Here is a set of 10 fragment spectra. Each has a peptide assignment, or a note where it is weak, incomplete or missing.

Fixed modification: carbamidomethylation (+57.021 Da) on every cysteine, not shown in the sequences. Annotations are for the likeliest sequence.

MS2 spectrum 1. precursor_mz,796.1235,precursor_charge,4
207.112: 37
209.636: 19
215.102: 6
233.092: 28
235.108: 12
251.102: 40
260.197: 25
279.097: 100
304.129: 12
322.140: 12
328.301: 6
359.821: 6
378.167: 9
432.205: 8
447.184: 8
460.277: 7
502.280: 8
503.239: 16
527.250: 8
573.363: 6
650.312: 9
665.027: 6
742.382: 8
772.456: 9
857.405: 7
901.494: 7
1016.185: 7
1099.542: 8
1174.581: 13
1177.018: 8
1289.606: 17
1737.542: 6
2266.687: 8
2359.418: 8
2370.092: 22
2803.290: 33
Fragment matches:
b2	279.097
a2	251.102
internal SF-CO	207.112
y2	260.197
y22	2370.092
y12	1289.606
y11	1174.581
internal SFS	322.140
internal SF	235.108
internal SFS-H2O	304.129
b3	378.167
y7	772.456
y20++	1099.542
y22-NH3++	1177.018
b4-H2O	447.184
y24+++	857.405
y8	901.494
y4	460.277
y5	573.363
internal DV	215.102
Assignment: YDVSFSLGDSLRPGCTHDASDEAQLAELK
Confidence: strong

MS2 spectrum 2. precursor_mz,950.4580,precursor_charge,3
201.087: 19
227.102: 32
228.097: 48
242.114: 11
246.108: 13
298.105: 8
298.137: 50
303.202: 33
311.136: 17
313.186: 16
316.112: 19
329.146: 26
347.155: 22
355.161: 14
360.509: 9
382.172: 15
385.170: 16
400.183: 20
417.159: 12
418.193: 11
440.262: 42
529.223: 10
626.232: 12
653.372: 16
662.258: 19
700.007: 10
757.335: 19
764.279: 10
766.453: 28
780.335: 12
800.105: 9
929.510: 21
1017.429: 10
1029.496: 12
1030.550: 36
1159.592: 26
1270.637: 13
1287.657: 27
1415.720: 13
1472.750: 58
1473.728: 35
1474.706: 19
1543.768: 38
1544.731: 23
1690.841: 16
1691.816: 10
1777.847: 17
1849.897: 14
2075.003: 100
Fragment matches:
y19	2075.003
b3-H2O	228.097
b4-H2O	329.146
b4	347.155
b5-H2O	400.183
internal AED	316.112
b7	662.258
b8-H2O	757.335
b3	246.108
y19-NH3++	1029.496
internal TAED	417.159
b5	418.193
b6-H2O	529.223
internal AED-H2O	298.105
Assignment: SSATAEDLPDASFAGQQETYLNVHGLK
Confidence: weak

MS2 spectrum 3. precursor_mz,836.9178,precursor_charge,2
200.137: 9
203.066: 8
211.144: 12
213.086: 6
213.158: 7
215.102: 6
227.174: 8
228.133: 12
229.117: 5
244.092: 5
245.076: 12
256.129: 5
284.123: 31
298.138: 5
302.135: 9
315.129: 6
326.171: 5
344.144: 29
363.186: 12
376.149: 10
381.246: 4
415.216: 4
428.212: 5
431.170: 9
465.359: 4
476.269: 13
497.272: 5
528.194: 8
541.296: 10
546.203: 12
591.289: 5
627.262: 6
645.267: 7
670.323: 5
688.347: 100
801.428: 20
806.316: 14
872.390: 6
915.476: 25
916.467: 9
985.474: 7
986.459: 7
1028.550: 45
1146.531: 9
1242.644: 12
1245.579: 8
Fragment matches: no assignments
Assignment: none found

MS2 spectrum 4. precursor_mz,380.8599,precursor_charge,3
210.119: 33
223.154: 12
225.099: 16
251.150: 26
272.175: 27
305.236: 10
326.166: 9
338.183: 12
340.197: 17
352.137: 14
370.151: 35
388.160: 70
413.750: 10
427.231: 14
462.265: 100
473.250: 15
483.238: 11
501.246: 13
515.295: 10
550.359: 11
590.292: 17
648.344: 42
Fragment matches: no assignments
Assignment: unknown

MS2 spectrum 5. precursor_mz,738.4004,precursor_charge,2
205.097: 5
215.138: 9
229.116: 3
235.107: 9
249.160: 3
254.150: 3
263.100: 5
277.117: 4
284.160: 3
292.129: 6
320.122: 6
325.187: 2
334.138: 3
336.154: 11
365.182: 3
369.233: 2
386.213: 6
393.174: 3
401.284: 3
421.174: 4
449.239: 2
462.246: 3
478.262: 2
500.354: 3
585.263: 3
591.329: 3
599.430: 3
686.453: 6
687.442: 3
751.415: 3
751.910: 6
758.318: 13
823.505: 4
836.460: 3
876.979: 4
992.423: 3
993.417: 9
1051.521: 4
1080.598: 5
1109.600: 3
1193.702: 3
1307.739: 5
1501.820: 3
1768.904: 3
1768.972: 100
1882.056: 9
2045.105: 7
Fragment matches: no assignments
Assignment: not identified

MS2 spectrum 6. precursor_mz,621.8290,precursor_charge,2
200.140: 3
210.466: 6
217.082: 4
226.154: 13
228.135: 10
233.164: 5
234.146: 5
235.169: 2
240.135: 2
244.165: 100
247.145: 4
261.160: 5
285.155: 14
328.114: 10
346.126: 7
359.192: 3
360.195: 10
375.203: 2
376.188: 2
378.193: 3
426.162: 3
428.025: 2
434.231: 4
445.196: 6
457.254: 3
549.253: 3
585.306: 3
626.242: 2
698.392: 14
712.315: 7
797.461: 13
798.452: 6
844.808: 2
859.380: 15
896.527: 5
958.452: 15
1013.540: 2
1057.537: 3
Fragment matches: no assignments
Assignment: unassigned

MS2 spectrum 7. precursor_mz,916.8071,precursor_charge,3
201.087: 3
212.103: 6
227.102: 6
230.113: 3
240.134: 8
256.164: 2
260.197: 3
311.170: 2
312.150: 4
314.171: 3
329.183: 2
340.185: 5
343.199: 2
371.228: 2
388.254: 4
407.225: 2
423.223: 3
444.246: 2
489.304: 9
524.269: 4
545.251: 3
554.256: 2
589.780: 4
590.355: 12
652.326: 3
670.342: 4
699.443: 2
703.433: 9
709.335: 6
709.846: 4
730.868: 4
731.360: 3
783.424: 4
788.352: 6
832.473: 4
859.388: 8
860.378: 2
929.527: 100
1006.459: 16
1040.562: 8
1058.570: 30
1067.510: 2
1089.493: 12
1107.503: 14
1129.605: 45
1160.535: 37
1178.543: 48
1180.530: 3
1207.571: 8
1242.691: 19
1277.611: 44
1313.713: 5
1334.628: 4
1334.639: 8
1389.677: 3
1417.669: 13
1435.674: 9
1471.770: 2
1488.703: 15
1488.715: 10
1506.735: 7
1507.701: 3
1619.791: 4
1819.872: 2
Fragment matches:
y8	929.527
b11	1178.543
y10	1129.605
b12	1277.611
b11-H2O	1160.535
y9	1058.570
y11	1242.691
b9	1006.459
b10	1107.503
b14-H2O	1417.669
b10-H2O	1089.493
y5	590.355
b15-H2O	1488.715
b14	1435.674
y6	703.433
y4	489.304
b13	1334.639
y9-H2O	1040.562
b8	859.388
b15	1506.735
b14-H2O++	709.335
b7	788.352
internal TQ-H2O	212.103
internal EP	227.102
internal PEI	340.185
y12	1313.713
internal PEITTQ	670.342
y7	832.473
b11++	589.780
y3	388.254
b16	1619.791
internal AE	201.087
b10-H2O++	545.251
internal LAE	314.171
internal TQ	230.113
y2	260.197
b18	1819.872
y3-NH3	371.228
b10++	554.256
internal ITTQ	444.246
internal ALA	256.164
internal TQL	343.199
b4	407.225
internal TAVG	329.183
Assignment: [-17.0265]-QVPVDEHAFTAVGTALAEPEITTQLK
Confidence: very strong

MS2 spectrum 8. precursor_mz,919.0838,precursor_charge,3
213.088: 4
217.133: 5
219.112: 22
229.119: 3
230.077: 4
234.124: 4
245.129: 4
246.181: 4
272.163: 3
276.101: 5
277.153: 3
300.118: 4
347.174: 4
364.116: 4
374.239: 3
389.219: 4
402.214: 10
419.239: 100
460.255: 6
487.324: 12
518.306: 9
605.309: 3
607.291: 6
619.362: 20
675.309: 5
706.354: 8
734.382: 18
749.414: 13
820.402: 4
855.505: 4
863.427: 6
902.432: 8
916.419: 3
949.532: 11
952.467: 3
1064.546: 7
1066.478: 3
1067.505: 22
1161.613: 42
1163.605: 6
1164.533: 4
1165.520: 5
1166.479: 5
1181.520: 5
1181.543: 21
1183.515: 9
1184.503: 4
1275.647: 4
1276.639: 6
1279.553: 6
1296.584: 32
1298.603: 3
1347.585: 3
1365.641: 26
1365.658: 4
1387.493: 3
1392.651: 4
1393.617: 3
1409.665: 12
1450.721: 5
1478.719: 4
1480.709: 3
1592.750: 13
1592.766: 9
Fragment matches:
y3	419.239
y11	1296.584
y9	1067.505
b2	219.112
y10	1181.543
y5	619.362
y6	734.382
y12	1409.665
y3-NH3	402.214
y4	518.306
b11	1183.515
b7	706.354
y8-H2O	902.432
b5	460.255
y7	863.427
b6	607.291
y11-NH3	1279.553
b11-NH3	1166.479
internal GAM[+15.9949]	276.101
b11-H2O	1165.520
internal PF-CO	217.133
y12-NH3	1392.651
internal DN	230.077
internal SM[+15.9949]E	364.116
b8	820.402
internal PF	245.129
b4	389.219
y10-NH3	1164.533
internal LD	229.119
y18-NH3++	1066.478
internal YL	277.153
Assignment: AFIGAM[+15.9949]VNSM[+15.9949]EYLDNFGEDTVPFR
Confidence: very strong

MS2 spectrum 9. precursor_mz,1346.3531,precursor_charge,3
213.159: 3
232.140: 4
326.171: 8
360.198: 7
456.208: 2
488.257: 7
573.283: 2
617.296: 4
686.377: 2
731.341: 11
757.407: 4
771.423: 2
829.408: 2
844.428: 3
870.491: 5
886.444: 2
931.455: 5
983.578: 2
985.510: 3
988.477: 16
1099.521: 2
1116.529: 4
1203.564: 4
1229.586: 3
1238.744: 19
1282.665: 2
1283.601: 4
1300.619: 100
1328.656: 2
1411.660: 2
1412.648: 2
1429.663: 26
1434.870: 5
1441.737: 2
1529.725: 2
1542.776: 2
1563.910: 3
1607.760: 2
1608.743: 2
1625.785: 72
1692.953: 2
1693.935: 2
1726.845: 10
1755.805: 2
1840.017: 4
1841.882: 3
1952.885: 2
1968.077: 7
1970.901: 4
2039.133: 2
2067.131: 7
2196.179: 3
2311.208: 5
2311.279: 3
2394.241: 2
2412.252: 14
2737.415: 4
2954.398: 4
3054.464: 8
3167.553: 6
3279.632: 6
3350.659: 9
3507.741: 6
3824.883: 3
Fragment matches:
y13	1300.619
y16	1625.785
y14	1429.663
b12	1238.744
y10	988.477
b22	2412.252
y7	731.341
y17	1726.845
internal PVE	326.171
y28	3054.464
b18	1968.077
b19	2067.131
y4	360.198
y5	488.257
y29	3167.553
y33	3507.741
b14	1434.870
b21	2311.208
b9	870.491
y9	931.455
b25	2737.415
y11	1116.529
y2	232.140
y13-NH3	1283.601
y6	617.296
y12	1203.564
b8	757.407
y19	1970.901
b17	1840.017
y8	844.428
b20	2196.179
y36	3824.883
b2	213.159
b15	1563.910
y21++	1099.521
y14-NH3	1412.648
b16	1692.953
y14-H2O	1411.660
y16-NH3	1608.743
b7	686.377
y16-H2O	1607.760
y19-H2O	1952.885
b22-H2O	2394.241
b10	983.578
Assignment: VISTEGVALLVRPVEEFQVEDTPVEPSQGSINEQGAGR
Confidence: very strong

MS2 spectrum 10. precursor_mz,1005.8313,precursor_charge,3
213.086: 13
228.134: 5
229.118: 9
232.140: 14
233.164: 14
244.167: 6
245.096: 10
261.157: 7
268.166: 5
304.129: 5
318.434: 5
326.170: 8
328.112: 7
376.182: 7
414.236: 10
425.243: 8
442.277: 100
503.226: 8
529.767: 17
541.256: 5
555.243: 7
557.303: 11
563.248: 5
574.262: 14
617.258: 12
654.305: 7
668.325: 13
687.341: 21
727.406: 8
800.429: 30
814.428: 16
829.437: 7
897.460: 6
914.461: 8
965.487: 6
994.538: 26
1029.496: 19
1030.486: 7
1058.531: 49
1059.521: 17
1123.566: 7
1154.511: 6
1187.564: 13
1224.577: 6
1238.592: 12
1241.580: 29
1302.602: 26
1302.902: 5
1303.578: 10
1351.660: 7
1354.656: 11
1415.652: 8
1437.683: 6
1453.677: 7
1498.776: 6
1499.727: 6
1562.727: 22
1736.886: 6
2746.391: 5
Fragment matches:
y4	442.277
y10	1058.531
b8	800.429
b12	1241.580
y12	1302.602
y14	1562.727
b7	687.341
b10	1029.496
y10++	529.767
y8	814.428
b6	574.262
internal FL-CO	233.164
y2	232.140
internal DP	213.086
y11	1187.564
internal PM[+15.9949]SGLD	617.258
y12-CH4SO	1238.592
b13	1354.656
y5	557.303
internal PM[+15.9949]	245.096
internal DL	229.118
y4-NH3	425.243
internal PDL	326.170
b5	503.226
y7	727.406
y13	1415.652
b9	914.461
internal FLD	376.182
internal DPD	328.112
internal FL	261.157
y11-CH4SO	1123.566
b9-NH3	897.460
internal IN	228.134
internal PLG	268.166
b3	304.129
Assignment: VGM[+15.9949]AQALINDPDLVFLDEPM[+15.9949]SGLDPLGR
Confidence: very strong

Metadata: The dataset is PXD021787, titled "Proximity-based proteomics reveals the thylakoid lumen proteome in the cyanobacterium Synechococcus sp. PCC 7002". Species listed for the study: Synechococcus sp. and Picosynechococcus sp. PCC 7002. The protease here was trypsin. Acquisition was done on Q Exactive HF-X. These are deconvoluted peaks, so an ion of higher charge, the precursor included, can appear at its 1+ m/z.